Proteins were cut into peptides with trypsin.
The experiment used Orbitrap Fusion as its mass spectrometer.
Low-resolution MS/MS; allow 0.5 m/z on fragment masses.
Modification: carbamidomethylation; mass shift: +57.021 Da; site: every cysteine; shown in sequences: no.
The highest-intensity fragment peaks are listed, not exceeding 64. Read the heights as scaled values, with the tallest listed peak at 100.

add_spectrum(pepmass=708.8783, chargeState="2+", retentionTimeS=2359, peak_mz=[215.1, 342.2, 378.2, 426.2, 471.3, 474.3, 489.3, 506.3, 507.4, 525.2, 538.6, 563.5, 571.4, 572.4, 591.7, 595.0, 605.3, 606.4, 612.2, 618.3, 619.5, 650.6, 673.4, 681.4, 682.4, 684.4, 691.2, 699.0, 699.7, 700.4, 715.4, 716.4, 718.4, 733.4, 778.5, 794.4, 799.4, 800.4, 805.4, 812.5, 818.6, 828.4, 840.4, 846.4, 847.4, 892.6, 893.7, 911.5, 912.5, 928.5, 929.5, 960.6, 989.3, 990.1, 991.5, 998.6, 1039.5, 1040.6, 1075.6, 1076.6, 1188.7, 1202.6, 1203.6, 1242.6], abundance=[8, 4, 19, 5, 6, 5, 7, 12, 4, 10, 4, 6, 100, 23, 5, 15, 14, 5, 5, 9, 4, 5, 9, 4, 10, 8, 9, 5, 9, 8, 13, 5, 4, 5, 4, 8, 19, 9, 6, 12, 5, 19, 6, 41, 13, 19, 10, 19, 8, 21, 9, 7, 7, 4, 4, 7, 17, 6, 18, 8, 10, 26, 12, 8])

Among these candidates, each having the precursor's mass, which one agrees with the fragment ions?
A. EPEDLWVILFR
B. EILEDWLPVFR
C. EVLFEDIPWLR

Option C. The counts of b and y ions that match are 3 for A, 1 for B and 15 for C.

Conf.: near certain, 99%
Fragment annotation:
mz,ion
474.3,y3
571.4,y4
684.4,y5
799.4,y6
928.5,y7
1075.6,y8
1188.7,y9
595.0,y9^2
342.2,b3
489.3,b4
618.3,b5
733.4,b6
846.4,b7
1242.6,b10
911.5,y7-17
471.3,b4-18
715.4,b6-18
828.4,b7-18
572.4,y4 M+1
619.5,b5 M+1
716.4,b6-18 M+1
800.4,y6 M+1
847.4,b7 M+1
912.5,y7-17 M+1
929.5,y7 M+1
1076.6,y8 M+1